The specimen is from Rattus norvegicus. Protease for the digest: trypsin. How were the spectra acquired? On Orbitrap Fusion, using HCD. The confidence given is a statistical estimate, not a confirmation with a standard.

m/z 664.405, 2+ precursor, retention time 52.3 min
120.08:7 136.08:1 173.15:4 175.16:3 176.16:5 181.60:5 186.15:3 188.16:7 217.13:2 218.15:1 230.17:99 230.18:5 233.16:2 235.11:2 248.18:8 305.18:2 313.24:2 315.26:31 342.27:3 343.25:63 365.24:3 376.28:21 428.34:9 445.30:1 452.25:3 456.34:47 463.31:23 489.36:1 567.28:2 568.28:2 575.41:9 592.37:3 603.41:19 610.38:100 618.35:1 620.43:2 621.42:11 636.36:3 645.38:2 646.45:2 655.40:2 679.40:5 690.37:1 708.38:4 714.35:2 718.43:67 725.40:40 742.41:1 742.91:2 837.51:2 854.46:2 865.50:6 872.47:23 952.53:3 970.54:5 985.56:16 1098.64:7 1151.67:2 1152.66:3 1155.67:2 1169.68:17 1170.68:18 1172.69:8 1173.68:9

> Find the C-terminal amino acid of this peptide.
Lysine (K).

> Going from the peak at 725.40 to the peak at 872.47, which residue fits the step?
Peak-to-peak difference 147.07; matches phenylalanine (F), residue mass 147.07.

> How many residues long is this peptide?
The peptide has 7 residues.

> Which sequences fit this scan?
[TMT6plex]-LLFDFSK[TMT6plex]
ID confidence: 0.99

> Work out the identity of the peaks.
376.28: y1 +K[TMT6plex], 463.31: y2 +S, 610.38: y3 +F, 725.40: y4 +D, 872.47: y5 +F, 985.56: y6 +L, 343.25: b1 +[TMT6plex]-L, 456.34: b2 +L, 603.41: b3 +F, 718.43: b4 +D, 865.50: b5 +F, 952.53: b6 +S, 445.30: y2-18, 592.37: y3-18, 708.38: y4-17, 854.46: y5-18, 315.26: a1, 428.34: a2, 575.41: a3, 837.51: a5, 655.40: precursor-18(2+), 235.11: FS internal, 120.08: immonium F, 230.17: intact tag